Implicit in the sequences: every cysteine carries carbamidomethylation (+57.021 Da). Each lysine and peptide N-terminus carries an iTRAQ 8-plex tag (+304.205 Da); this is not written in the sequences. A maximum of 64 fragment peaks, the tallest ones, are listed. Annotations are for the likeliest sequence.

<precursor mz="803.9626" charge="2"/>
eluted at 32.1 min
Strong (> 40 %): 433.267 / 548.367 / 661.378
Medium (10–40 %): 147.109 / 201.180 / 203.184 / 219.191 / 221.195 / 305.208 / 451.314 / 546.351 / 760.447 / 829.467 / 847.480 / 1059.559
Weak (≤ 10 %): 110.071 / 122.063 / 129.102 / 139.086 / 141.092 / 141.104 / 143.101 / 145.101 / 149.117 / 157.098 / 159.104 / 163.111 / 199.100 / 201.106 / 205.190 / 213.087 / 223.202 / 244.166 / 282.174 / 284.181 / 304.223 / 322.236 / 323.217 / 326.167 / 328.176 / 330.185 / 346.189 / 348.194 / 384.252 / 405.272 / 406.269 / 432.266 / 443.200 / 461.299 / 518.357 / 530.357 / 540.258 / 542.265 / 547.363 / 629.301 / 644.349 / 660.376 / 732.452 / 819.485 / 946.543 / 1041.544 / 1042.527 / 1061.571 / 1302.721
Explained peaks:
m/z 451.314: y1
m/z 548.367: y2
m/z 946.543: y6
m/z 1061.571: y7
m/z 433.267: b1
m/z 546.351: b2
m/z 661.378: b3
m/z 760.447: b4
m/z 847.480: b5
m/z 1059.559: b7
m/z 530.357: y2-H2O
m/z 644.349: b3-NH3
m/z 829.467: b5-H2O
m/z 1041.544: b7-H2O
m/z 1042.527: b7-NH3
m/z 405.272: a1
m/z 518.357: a2
m/z 732.452: a4
m/z 819.485: a5
m/z 213.087: int PD
m/z 305.208: whole tag
Sequences that fit:
1. QLDVSPDPK - high, 99%
Modifications: only the fixed ones | Cleavages seen: 7 of 8 | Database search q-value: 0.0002 | Measured neutral mass: 1605.911 Da | Stretches of unproven order: P6-D7

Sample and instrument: This sample is of Capra hircus origin. Sample details: strain: Anhui white goat; material: ovary; itraq mix: prepubertal and pubertal ovaries. Enzymatic digestion was performed using trypsin. The peptides were measured on Q Exactive HF.